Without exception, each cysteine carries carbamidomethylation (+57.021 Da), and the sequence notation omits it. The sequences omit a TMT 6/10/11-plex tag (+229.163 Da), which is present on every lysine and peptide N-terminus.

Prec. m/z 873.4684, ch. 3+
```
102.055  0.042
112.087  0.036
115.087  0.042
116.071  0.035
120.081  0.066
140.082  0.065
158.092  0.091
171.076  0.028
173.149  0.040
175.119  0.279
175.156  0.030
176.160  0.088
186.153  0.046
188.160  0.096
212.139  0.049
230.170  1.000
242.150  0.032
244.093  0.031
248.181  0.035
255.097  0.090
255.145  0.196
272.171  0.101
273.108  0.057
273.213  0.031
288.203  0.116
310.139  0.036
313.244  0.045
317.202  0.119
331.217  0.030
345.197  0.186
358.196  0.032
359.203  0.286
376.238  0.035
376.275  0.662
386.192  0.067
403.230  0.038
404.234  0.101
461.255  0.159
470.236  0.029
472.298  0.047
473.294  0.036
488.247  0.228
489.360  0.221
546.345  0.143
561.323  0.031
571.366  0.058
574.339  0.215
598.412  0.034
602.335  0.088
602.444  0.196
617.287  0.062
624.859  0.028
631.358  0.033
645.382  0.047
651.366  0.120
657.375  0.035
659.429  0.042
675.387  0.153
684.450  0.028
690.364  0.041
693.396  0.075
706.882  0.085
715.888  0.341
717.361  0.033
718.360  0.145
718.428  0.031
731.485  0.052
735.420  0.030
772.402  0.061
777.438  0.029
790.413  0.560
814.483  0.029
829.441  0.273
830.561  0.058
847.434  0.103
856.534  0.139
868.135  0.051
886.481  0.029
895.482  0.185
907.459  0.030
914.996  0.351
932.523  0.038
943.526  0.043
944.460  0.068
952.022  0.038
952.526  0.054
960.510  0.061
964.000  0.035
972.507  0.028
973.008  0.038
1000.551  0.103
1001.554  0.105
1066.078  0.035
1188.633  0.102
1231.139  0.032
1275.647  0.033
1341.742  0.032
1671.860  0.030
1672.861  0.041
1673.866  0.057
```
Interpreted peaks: 175.119 is y(1)+ +R | 272.171 is y(2)+ +P | 359.203 is y(3)+ +S | 488.247 is y(4)+ +E | 617.287 is y(5)+ +E | 829.441 is y(7)+ +IV | 944.460 is y(8)+ +D | 651.366 is y(9)++ +K | 715.888 is y(10)++ +E | 886.481 is y(13)++ +ILD | 914.996 is y(14)++ +G | 972.507 is y(15)++ +N[Deamidated] | 317.202 is b(1)+ +S | 404.234 is b(2)+ +S | 461.255 is b(3)+ +G | 574.339 is b(4)+ +L | 675.387 is b(5)+ +T | 790.413 is b(6)+ +N[Deamidated] | 847.434 is b(7)+ +G | 960.510 is b(8)+ +I | 1188.633 is b(10)+ +LD | 895.482 is b(13)++ +EKD | 952.022 is b(14)++ +I | 1001.554 is b(15)++ +V | 1066.078 is b(16)++ +E | 158.092 is y(1)-NH3+ | 255.145 is y(2)-NH3+ | 470.236 is y(4)-H2O+ | 706.882 is y(10)-H2O++ | 964.000 is y(15)-NH3++ | 657.375 is b(5)-H2O+ | 772.402 is b(6)-H2O+ | 376.238 is a(2)+ | 546.345 is a(4)+ | 932.523 is a(8)+ | 473.294 is int KD | 602.335 is int DEK | 717.361 is int DEKD | 102.055 is Imm-E | 112.087 is Imm-R-NH3 | 230.170 is cleaved tag | 952.526 is b(14)++ isotope | 973.008 is y(15)++ isotope
Rank 1: SSGLTN[Deamidated]GILDEKDIVEESPR [almost certain]
Modifications: deamidation on N6
Error: -0.7 ppm
Intensity explained: 61%
Backbone bonds with an ion: 18 of 19
Protein: Guanine nucleotide-binding protein-like 3 (Gnl3, Q8CI11)
Location: 451-470
Observed mass: 2617.383 Da
Residues the ladder does not order: L9-D10

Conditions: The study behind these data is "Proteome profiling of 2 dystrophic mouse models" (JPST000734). Sample: Mus musculus. Experimental condition: strain: C57BL/6 background; material: tibialis anterior muscle; health: mixed: healthy and Duchenne muscular dystrophy models; time: 16 weeks of age; multiplexed genotypes: wild type, mdx, mdx52 (3 mice each); fraction: IEF fraction 12. Digest: trypsin. The spectra come from Q Exactive, and fragmentation was by HCD.